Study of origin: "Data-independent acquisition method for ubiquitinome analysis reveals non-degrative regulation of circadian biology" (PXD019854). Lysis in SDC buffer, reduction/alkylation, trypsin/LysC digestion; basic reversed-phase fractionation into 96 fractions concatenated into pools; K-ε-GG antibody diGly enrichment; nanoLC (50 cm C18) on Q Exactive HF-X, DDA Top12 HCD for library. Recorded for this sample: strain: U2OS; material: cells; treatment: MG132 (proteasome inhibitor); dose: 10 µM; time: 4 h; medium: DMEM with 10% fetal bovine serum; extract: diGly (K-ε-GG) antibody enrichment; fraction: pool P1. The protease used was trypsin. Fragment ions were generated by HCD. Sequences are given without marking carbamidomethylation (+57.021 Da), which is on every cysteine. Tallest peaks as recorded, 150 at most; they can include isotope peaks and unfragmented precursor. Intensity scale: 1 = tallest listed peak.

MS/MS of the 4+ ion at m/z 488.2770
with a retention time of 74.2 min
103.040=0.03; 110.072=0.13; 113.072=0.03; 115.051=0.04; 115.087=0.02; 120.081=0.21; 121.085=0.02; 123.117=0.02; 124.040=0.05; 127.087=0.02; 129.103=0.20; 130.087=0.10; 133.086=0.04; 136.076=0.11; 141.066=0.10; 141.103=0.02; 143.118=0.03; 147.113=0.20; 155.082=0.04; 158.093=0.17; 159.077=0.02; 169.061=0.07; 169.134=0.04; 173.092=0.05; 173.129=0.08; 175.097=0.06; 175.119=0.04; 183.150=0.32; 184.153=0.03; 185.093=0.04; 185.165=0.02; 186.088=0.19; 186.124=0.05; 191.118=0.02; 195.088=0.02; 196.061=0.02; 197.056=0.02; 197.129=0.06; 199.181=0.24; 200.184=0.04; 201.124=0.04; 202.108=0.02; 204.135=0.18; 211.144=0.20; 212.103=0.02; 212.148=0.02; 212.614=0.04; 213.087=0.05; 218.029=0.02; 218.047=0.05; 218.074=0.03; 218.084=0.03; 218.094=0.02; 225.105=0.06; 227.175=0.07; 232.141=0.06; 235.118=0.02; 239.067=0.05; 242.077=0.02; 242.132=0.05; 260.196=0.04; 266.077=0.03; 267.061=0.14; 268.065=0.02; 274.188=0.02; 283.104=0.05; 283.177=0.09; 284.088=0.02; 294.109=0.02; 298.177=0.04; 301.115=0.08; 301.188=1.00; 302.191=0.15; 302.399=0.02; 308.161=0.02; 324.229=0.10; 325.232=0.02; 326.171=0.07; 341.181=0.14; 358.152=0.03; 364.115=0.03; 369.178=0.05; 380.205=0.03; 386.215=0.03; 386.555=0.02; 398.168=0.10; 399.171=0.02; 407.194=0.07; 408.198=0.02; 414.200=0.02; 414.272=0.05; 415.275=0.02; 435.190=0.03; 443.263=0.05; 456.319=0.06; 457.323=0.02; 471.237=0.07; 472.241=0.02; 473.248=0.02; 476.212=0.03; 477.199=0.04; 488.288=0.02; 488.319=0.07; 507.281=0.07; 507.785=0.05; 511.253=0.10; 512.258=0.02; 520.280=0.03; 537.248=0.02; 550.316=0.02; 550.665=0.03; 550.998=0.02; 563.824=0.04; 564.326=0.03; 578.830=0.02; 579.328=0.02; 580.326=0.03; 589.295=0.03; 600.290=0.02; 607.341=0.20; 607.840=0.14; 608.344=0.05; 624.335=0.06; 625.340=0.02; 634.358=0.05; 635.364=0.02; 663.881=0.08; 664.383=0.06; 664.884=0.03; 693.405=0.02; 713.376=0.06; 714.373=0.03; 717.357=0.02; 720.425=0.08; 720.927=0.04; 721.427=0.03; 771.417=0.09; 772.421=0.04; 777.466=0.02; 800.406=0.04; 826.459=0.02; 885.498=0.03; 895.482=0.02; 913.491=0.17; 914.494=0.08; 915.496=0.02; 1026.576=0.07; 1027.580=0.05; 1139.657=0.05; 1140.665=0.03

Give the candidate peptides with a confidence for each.
NADPILISLK(+114.04)HGYIPGK 0.99

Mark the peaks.
H immonium 110.072, int PG-CO 127.087, y_1-H2O 129.103, y_1-NH3 130.087, Y immonium 136.076, y_1 147.113, int PG 155.082, a_2 158.093, b_2-NH3 169.061, int IS-CO 173.129, int PI-CO 183.150, int PI-CO isotope 184.153, int DP-CO 185.093, b_2 186.088, y_2-H2O 186.124, int HG 195.088, int IL-CO 199.181, int IL-CO isotope 200.184, int IS 201.124, y_2 204.135, int PI 211.144, int PI isotope 212.148, int DP 213.087, int IL 227.175, b_3-H2O 283.104, y_3-H2O 283.177, b_3-NH3 284.088, b_3 301.115, y_3 301.188, y_3 isotope 302.191, int PIL 324.229, int PIL isotope 325.232, int DPI 326.171, int HGY 358.152, int K(+114.04)H 380.205, y_7^2 386.215, b_4 398.168, b_4 isotope 399.171, y_4 414.272, y_4 isotope 415.275, int SLK(+114.04) 443.263, int HGYI 471.237, int HGYI isotope 472.241, y_8^2 507.281, y_8^2 isotope 507.785, b_5 511.253, b_5 isotope 512.258, y_14^3 550.665, y_14^3 isotope 550.998, y_9^2 563.824, y_9^2 isotope 564.326, int SLK(+114.04)H 580.326, int K(+114.04)HGY 600.290, y_10^2 607.341, y_10^2 isotope 607.840, y_10^2 2nd isotope 608.344, b_6 624.335, b_6 isotope 625.340, y_6 634.358, y_6 isotope 635.364, y_11^2 663.881, y_11^2 isotope 664.383, y_11^2 2nd isotope 664.884, y_12^2 720.425, y_12^2 isotope 720.927, y_12^2 2nd isotope 721.427, y_7 771.417, y_7 isotope 772.421

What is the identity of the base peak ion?
Ion y_3 is the peak at m/z 301.188: the last 3 residues (PGK), charge 1+.

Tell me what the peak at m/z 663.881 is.
m/z 663.881 = y_11^2; the last 11 residues (ISLKHGYIPGK), charge 2+.

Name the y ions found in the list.
y1, y2, y3, y4, y6, y7, y8, y9, y10, y11, y12 and y14.

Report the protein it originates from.
Coronin-1C (CORO1C, Q9ULV4), residues 382 to 398.